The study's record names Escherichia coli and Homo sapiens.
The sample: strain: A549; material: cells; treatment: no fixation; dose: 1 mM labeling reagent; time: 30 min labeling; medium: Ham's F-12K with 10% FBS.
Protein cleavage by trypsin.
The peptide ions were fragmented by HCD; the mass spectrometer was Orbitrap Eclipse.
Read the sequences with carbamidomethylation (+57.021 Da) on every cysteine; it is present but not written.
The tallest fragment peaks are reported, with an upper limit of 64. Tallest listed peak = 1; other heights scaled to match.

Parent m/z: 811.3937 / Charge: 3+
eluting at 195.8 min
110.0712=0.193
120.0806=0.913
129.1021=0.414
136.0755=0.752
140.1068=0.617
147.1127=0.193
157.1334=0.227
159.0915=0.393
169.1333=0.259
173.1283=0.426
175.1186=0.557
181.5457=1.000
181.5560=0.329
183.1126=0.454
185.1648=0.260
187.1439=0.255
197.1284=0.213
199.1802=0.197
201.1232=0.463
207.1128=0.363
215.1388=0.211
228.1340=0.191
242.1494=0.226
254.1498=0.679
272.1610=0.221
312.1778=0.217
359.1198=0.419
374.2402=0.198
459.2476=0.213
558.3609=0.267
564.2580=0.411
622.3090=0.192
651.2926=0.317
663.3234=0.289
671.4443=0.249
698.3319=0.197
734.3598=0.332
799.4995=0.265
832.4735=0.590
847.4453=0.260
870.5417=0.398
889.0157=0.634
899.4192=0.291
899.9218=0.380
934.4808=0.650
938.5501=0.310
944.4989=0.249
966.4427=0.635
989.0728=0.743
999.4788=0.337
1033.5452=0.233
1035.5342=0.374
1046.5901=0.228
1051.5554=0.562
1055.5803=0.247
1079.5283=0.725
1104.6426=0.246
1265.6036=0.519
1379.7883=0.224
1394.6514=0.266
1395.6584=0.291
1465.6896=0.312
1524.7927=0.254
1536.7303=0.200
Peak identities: 175.12 [y_1+ +R] | 312.18 [y_2+ +H] | 459.25 [y_3+ +F] | 622.31 [y_4+ +Y] | 966.44 [y_7+ +SQE] | 1079.53 [y_8+ +L] | 1265.60 [y_9+ +W] | 1394.65 [y_10+ +E] | 1465.69 [y_11+ +A] | 1536.73 [y_12+ +A] | 899.42 [y_15++ +GGF] | 999.48 [y_17++ +SL] | 201.12 [b_2+ +LS] | 272.16 [b_3+ +A] | 183.11 [b_2-H2O+] | 254.15 [b_3-H2O+] | 173.13 [a_2+] | 228.13 [int LGG] | 110.07 [imm. H] | 120.08 [imm. F] | 136.08 [imm. Y] | 159.09 [imm. W] | 899.92 [y_15++ isotope] | 1395.66 [y_10+ isotope]
Candidates:
1) LSAYSLGGFAAEWLSQEYFHR: secure
Chemical formula: C114H158N28O32 | Precursor mass error: -0.2 ppm | Intensity explained: 41% | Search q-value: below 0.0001 | Species: Homo sapiens | Residues the ladder does not order: L1-S2, S5-L6, G7-F9, S15-E17